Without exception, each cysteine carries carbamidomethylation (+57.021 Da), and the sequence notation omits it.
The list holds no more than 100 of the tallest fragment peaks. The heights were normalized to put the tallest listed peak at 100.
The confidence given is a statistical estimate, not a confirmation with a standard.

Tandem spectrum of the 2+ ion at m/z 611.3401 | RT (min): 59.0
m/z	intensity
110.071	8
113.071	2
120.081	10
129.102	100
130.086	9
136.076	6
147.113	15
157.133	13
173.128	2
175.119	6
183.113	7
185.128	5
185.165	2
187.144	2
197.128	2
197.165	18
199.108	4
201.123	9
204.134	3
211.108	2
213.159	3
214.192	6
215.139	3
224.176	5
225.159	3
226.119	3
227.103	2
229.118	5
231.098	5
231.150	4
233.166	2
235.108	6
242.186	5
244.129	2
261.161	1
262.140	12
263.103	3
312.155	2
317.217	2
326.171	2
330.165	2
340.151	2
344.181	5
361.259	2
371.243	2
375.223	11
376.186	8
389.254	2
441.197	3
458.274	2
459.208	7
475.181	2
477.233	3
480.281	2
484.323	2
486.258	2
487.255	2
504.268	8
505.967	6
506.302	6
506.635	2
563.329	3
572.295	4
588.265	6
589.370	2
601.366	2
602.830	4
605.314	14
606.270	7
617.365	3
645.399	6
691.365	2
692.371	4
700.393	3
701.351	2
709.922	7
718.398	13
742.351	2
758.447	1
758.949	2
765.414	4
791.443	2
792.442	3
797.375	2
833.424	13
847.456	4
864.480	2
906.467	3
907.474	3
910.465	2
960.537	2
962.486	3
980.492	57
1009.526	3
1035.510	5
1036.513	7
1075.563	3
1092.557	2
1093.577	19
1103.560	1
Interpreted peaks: 147.113 y1 | 262.140 y2 | 375.223 y3 | 504.268 y4 | 605.314 y5 | 718.398 y6 | 833.424 y7 | 980.492 y8 | 1093.577 y9 | 242.186 b2 | 389.254 b3 | 617.365 b5 | 847.456 b7 | 960.537 b8 | 1075.563 b9 | 129.102 y1-H2O | 130.086 y1-NH3 | 244.129 y2-H2O | 486.258 y4-H2O | 962.486 y8-H2O | 224.176 b2-H2O | 225.159 b2-NH3 | 371.243 b3-H2O | 487.255 b4-NH3 | 214.192 a2 | 361.259 a3 | 589.370 a5 | 602.830 parent-NH3++ | 312.155 int DIT-H2O | 326.171 int ITE-H2O | 330.165 int DIT | 344.181 int ITE | 376.186 int IFD | 459.208 int DITE | 477.233 int FDIT | 120.081 Imm-F
Candidate sequences:
#1 KIFDITELDK (near certain)
PTMs: none | Chemical formula: C56H92N12O18 | Error: +0.3 ppm | Share of listed intensity explained: 60% | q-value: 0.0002 | Precursor neutral mass: 1220.666 Da | Order not shown by the fragments: none
Apparently also in the isolation window: EVEVGDIYLGK, charge 2, m/z 611.32; its peaks: 204.134 y2 | 229.118 b2 | 317.217 y3 | 480.281 y4 | 765.414 y7 | 864.480 y8

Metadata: enzyme=trypsin. The instrument in this experiment was Orbitrap Exploris 480; ions were fragmented by HCD.